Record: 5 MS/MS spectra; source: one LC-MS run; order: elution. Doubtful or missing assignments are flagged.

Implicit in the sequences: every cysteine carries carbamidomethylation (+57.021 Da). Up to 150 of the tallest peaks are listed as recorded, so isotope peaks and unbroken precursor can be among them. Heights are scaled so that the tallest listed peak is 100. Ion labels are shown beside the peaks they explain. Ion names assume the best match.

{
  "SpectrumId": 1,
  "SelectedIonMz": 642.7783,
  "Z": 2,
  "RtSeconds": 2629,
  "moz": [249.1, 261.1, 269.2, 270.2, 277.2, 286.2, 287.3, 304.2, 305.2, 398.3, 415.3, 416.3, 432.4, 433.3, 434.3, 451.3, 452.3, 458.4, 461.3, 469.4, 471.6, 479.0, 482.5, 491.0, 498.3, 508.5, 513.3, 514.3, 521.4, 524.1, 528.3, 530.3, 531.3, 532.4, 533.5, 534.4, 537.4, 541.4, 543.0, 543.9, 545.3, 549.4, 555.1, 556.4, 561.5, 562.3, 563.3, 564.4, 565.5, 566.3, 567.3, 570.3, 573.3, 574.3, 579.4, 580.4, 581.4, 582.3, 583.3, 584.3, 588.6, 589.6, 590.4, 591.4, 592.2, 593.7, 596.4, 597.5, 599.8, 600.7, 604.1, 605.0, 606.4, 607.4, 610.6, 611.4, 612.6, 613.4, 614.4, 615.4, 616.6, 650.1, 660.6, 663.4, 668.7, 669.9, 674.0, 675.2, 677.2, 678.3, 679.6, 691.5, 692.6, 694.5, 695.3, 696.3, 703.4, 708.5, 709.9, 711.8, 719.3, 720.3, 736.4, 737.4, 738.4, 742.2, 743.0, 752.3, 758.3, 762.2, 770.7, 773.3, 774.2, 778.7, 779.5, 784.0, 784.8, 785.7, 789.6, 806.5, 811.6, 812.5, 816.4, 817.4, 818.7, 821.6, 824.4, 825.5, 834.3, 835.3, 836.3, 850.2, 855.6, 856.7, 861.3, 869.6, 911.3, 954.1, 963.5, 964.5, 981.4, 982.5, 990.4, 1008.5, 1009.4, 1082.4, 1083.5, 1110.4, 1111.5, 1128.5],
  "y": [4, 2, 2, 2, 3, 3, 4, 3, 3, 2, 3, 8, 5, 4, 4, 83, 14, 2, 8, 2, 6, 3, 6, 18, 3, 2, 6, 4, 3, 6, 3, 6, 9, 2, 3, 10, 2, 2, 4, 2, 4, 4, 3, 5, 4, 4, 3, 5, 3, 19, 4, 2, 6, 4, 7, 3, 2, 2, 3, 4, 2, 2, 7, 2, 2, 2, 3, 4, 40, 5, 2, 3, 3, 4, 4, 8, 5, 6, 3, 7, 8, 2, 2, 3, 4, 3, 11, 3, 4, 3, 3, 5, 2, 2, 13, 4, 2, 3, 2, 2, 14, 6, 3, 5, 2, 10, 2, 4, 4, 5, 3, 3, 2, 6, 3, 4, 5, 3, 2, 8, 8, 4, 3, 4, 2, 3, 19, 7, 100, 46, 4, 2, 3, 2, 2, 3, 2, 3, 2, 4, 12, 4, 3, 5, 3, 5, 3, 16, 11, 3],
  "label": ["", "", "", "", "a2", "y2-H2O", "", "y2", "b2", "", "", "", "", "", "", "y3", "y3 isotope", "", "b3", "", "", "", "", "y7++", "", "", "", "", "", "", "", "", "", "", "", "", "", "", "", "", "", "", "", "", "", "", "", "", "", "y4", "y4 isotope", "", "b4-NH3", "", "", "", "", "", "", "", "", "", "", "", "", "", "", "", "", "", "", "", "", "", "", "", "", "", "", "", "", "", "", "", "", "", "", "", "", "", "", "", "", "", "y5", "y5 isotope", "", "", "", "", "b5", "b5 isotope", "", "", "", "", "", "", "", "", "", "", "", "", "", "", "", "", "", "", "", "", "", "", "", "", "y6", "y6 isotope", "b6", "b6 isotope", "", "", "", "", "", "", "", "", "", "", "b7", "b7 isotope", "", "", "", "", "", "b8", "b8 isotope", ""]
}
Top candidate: (+27.99)-FEREEDFER, strong

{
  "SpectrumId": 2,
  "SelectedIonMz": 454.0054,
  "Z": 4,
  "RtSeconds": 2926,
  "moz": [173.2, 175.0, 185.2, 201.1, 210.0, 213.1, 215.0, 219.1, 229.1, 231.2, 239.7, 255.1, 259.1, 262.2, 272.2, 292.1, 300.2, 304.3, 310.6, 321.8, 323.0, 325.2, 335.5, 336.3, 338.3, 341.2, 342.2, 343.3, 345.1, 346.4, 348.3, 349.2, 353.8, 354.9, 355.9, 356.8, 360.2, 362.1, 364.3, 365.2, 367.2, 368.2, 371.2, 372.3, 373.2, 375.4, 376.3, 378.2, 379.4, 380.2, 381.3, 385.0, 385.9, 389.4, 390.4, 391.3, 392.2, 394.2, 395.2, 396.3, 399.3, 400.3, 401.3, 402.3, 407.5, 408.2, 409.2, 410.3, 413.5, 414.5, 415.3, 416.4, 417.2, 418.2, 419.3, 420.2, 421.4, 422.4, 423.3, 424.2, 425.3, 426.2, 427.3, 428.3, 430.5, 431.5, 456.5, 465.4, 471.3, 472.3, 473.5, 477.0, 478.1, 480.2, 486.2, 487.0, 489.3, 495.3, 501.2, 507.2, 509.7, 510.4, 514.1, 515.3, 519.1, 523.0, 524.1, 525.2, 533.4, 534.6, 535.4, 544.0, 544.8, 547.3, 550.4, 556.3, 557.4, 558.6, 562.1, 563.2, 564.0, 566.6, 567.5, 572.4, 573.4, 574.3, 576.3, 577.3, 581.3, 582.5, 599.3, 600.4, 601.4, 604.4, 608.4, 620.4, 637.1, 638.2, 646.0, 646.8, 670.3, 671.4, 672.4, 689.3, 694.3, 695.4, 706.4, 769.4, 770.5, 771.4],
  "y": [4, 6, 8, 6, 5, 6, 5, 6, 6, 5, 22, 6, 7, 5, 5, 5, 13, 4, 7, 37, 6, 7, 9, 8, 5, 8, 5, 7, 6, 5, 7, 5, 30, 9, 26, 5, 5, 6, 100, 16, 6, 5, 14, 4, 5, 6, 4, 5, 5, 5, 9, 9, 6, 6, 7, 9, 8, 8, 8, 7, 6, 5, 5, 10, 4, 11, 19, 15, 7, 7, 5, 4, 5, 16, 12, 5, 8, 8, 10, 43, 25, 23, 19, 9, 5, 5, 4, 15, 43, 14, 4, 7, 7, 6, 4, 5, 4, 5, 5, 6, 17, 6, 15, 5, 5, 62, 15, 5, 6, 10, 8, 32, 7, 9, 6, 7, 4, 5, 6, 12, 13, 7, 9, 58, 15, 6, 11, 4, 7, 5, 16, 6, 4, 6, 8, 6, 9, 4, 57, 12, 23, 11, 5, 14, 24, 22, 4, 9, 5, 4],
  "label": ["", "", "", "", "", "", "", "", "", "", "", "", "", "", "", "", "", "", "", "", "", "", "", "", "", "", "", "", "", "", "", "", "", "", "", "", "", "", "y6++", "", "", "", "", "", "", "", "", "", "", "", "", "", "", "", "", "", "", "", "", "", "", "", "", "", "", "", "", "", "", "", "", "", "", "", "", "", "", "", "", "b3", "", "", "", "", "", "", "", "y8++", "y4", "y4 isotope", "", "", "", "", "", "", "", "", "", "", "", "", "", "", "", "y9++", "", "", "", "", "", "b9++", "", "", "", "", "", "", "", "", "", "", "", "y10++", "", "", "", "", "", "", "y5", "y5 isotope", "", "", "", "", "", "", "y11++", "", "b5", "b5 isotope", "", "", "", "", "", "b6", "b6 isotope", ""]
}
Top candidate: (+26.02)-LFHVFVDSDKKPQVK, moderate

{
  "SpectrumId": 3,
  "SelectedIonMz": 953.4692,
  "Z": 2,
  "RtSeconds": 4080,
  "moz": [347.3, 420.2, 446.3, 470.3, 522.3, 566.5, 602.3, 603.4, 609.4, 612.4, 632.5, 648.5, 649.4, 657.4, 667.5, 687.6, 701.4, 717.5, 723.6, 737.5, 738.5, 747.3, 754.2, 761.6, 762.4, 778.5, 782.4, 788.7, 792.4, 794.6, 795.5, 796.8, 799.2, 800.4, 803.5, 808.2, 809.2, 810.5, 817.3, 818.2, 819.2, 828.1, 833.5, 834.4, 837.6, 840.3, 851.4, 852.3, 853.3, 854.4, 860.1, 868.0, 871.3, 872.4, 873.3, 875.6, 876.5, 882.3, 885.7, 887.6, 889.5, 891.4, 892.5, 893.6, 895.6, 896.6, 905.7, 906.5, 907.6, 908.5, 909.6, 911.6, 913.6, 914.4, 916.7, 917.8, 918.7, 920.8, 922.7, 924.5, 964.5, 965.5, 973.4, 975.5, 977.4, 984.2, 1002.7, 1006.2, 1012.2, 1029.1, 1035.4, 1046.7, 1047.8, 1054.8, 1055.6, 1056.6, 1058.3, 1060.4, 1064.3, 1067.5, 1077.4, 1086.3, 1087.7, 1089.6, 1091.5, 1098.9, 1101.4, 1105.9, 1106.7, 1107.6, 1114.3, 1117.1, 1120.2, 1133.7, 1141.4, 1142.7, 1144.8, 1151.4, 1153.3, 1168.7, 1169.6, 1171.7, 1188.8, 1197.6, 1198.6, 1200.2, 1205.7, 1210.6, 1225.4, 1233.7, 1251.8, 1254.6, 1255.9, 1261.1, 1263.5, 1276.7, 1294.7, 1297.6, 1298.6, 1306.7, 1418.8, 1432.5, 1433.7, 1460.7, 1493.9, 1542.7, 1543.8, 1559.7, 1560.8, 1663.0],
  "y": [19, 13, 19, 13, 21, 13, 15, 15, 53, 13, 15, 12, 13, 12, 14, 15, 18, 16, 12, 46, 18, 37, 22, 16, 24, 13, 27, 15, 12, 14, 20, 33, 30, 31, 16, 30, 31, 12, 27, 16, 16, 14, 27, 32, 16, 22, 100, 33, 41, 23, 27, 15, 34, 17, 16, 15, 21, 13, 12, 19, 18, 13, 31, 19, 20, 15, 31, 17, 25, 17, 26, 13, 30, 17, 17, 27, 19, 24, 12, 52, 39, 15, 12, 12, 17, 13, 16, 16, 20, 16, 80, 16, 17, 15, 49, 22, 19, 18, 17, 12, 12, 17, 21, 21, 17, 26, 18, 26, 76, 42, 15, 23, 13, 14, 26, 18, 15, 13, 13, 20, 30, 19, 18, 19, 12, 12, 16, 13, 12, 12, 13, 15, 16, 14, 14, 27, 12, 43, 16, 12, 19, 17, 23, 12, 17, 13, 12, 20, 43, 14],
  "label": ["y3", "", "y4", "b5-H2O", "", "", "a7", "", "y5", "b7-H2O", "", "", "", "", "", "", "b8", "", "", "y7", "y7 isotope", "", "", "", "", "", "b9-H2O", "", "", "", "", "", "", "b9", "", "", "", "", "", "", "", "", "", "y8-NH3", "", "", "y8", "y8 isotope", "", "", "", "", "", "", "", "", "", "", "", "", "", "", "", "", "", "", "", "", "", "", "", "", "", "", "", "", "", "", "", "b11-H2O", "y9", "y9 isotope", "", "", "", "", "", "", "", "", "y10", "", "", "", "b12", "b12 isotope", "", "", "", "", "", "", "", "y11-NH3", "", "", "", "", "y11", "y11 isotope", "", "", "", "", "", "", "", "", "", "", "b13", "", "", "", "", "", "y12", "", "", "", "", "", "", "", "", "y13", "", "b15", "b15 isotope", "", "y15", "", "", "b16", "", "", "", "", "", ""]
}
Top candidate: DGDTVAAAVAALNGAYVN(+0.98)GR, strong
Taxon: Trypanosoma cruzi

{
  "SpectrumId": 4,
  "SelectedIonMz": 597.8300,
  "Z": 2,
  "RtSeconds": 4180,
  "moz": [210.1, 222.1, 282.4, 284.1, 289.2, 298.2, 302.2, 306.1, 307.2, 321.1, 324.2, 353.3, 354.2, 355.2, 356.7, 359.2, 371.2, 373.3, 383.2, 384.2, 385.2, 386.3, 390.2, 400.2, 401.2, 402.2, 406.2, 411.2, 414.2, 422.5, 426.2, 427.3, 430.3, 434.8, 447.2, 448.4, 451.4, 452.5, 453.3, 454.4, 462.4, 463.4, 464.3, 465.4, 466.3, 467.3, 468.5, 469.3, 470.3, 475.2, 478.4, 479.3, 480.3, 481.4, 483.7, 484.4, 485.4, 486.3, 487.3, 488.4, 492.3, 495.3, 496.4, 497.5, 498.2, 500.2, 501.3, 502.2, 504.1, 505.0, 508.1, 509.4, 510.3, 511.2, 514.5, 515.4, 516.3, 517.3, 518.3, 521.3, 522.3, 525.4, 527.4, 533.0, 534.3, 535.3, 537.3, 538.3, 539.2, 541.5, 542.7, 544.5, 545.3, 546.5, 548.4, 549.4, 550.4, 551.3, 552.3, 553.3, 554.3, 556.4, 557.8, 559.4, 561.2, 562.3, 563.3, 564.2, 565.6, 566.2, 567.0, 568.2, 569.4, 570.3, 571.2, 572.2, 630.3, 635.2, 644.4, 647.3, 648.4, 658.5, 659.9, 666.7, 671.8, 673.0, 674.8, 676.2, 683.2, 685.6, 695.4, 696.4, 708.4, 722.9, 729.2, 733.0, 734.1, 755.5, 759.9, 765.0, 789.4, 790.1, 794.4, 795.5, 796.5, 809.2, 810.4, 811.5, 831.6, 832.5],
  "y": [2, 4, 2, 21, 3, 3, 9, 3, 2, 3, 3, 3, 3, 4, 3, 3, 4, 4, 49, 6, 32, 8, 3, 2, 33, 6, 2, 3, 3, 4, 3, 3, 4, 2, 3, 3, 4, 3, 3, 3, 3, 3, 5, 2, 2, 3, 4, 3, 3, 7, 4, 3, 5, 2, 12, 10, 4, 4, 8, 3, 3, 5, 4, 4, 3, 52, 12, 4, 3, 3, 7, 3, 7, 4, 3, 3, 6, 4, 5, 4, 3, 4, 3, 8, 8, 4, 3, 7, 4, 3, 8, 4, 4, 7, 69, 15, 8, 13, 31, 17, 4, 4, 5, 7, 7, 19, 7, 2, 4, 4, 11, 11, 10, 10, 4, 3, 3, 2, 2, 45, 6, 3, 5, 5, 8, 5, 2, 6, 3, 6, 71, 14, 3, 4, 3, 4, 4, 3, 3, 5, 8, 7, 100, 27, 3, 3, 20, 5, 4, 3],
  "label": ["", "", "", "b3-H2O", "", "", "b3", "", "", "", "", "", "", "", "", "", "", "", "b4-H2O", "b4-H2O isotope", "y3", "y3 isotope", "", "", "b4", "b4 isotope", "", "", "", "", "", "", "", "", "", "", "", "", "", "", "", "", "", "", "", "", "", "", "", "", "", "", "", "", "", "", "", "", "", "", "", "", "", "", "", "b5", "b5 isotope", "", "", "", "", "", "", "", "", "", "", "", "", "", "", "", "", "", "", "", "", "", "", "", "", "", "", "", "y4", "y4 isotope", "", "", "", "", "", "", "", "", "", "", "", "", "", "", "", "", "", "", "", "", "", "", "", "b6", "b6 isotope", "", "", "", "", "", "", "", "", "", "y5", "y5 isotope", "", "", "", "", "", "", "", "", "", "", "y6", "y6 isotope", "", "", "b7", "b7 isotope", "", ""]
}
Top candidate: (+27.99)-TATVVFYPLR, strong

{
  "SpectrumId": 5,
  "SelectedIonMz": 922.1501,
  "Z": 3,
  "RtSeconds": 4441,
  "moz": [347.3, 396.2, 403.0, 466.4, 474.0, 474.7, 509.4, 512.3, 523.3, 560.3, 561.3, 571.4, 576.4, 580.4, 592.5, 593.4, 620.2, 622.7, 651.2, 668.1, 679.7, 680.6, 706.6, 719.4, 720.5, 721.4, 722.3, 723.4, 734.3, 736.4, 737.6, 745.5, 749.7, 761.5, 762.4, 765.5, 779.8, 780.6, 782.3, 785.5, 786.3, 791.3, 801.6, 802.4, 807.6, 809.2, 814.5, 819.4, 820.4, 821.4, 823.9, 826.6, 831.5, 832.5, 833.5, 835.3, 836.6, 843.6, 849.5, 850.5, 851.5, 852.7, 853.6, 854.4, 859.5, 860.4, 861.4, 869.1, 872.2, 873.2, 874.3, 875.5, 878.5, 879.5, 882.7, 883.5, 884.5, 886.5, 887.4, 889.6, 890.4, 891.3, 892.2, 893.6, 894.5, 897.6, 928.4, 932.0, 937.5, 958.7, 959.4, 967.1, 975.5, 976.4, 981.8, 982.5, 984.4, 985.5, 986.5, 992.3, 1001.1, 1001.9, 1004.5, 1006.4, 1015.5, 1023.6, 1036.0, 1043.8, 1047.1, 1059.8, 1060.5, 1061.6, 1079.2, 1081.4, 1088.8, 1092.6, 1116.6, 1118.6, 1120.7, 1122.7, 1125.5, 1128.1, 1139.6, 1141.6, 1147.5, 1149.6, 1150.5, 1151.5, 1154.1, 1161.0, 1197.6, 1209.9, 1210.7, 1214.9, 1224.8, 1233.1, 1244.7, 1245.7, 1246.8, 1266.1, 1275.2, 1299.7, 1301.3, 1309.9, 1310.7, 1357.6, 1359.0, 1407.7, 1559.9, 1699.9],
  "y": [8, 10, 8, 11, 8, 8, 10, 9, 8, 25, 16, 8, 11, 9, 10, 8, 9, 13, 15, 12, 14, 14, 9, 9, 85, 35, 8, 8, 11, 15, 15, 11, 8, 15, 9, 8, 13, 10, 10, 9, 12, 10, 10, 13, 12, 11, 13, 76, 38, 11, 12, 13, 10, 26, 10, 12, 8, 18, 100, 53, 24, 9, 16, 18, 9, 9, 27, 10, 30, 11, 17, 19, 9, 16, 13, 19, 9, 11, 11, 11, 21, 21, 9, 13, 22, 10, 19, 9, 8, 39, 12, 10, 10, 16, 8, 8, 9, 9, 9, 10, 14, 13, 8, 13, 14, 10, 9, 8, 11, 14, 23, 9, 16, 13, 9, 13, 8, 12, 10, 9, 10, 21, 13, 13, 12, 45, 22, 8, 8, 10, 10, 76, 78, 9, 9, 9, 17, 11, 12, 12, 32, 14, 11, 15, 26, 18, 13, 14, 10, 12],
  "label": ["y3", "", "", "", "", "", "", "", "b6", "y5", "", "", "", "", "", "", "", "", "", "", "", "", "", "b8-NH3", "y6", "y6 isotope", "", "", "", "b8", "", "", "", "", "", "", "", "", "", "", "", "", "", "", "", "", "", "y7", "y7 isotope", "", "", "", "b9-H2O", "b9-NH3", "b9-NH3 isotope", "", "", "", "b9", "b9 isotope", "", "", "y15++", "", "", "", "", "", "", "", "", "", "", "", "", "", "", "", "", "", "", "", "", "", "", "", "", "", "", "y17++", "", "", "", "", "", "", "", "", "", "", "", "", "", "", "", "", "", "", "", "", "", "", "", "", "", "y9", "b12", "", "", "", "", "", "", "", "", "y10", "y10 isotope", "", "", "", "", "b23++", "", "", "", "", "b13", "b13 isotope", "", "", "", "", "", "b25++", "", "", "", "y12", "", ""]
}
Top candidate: APLAIGNVLPLGQIT(+27.99)EGCIVCNVEAK, weak

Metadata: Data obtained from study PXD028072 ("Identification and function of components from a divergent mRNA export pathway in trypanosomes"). Origin (species): Trypanosoma cruzi Dm28c. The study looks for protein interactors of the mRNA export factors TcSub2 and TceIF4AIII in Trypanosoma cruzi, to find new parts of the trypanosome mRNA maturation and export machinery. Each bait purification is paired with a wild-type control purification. Sample conditions: strain: Dm28c; treatment: pull-down bait TcSub2. Digestion enzyme: trypsin. Instrument used: LTQ Orbitrap XL ETD. Expect fragment mass errors of up to 0.5 m/z.